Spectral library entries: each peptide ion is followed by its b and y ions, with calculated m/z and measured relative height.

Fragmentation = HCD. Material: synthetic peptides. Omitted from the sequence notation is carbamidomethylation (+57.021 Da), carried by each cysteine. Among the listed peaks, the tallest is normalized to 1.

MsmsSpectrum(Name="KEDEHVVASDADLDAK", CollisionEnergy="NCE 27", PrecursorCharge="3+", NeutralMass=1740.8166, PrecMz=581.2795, Mz=[905.421,369.674,639.273,419.209,834.384,1004.490,320.140,454.727,738.342,218.150,762.844,807.368,747.352,632.325,648.789,555.757,446.261,561.288,837.410,498.243,798.363,373.172,685.333,333.177,502.748,742.847,147.113,908.447,1103.558,502.214,591.275,705.331,417.696,552.283,374.180,620.812,258.145], y=[1.00,0.88,0.75,0.69,0.63,0.63,0.48,0.45,0.35,0.32,0.24,0.23,0.22,0.20,0.17,0.14,0.12,0.10,0.10,0.09,0.09,0.08,0.08,0.07,0.07,0.07,0.06,0.05,0.05,0.04,0.04,0.04,0.03,0.03,0.02,0.02,0.01], ann=["y9","b6²⁺","b5","b7²⁺","y8","y10","b5²⁺","b8²⁺","b6","y2","b14²⁺","y15²⁺","y7","y6","b12²⁺","b10²⁺","y4","y5","b7","b9²⁺","b15²⁺","b3","y13²⁺","y3","y10²⁺","y14²⁺","y1","b8","y11","b4","b11²⁺","b13²⁺","y8²⁺","y11²⁺","y7²⁺","y12²⁺","b2"])

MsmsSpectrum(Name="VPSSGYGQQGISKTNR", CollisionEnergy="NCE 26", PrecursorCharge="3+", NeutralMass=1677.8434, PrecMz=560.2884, Mz=[741.868,790.395,698.352,654.836,197.128,605.337,544.794,626.326,284.160,775.442,961.437], y=[1.00,0.46,0.32,0.22,0.14,0.14,0.11,0.08,0.05,0.05,0.03], ann=["y14²⁺","y15²⁺","y13²⁺","y12²⁺","b2","y5","y10²⁺","y11²⁺","b3","y7","b10"])

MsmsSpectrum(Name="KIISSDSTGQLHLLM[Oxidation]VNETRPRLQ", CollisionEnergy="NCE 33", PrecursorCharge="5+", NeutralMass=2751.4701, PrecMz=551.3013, Mz=[641.019,686.872,743.414,644.361,385.735,674.702,811.943,541.631,355.270,630.330,703.713,556.812,579.326,868.485,442.302,529.334,147.076,507.278,513.314,242.186,731.393,869.474,622.012,450.257,695.361,742.055,458.250,961.025,260.160], y=[1.00,0.53,0.47,0.45,0.42,0.42,0.42,0.33,0.31,0.28,0.25,0.20,0.18,0.16,0.14,0.14,0.13,0.13,0.13,0.10,0.10,0.07,0.06,0.05,0.05,0.05,0.02,0.02,0.01], ann=["y16³⁺","y11²⁺","y12²⁺","b6","y6²⁺","y17³⁺","y13²⁺","y13³⁺","b3","y10²⁺","y18³⁺","y9²⁺","y14³⁺","y14²⁺","b4","b5","y1","y8²⁺","y4","b2","b7","b23³⁺","y15³⁺","y7²⁺","b19³⁺","y19³⁺","y11³⁺","y16²⁺","y2"])

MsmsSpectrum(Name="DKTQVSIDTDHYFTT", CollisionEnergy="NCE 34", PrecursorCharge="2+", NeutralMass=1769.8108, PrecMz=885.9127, Mz=[244.129,345.177,620.794,1103.521,572.304,1199.521,473.235,668.304,1298.590,1240.580,702.326,531.245,999.405,884.378,887.447,1527.696,772.420,988.495,120.066,659.336,775.860,783.331,1112.490,1403.644,1426.649,826.384], y=[1.00,0.52,0.48,0.38,0.27,0.27,0.24,0.22,0.14,0.12,0.11,0.10,0.10,0.08,0.08,0.08,0.07,0.07,0.06,0.06,0.05,0.05,0.05,0.04,0.03,0.02], ann=["b2","b3","b11²⁺","b10","b5","y10","b4","y5","y11","b11","b12²⁺","y4","y8","y7","b8","y13","b7","b9","y1","b6","b13²⁺","y6","y9","b12","y12","b14²⁺"])

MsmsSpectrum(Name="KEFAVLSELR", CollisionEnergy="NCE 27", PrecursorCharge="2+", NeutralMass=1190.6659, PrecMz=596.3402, Mz=[934.536,1063.578,617.362,288.203,787.467,716.430,504.278,575.319,258.145,904.477,405.213,476.250,688.403,175.119,417.246,775.435,1017.562], y=[1.00,0.76,0.57,0.41,0.40,0.37,0.28,0.22,0.17,0.17,0.14,0.13,0.11,0.07,0.05,0.03,0.03], ann=["y8","y9","y5","y2","y7","y6","y4","b5","b2","b8","b3","b4","b6","y1","y3","b7","b9"])

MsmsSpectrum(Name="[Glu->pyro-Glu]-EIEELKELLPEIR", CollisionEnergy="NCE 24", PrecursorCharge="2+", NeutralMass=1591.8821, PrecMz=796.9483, Mz=[514.298,288.203,869.509,483.209,627.382,555.848,740.466,1079.598,997.604,596.293,853.430,966.514,1305.694,620.369,175.119,499.306,354.166,684.890,1110.688,724.388,1418.778,225.123,417.246], y=[1.00,0.59,0.57,0.56,0.41,0.32,0.31,0.30,0.28,0.24,0.24,0.24,0.22,0.17,0.13,0.13,0.12,0.09,0.06,0.04,0.03,0.02,0.01], ann=["y4","y2","y7","b4","y5","y9²⁺","y6","b9","y8","b5","b7","b8","b11","y10²⁺","y1","y8²⁺","b3","y11²⁺","y9","b6","b12","b2","y3"])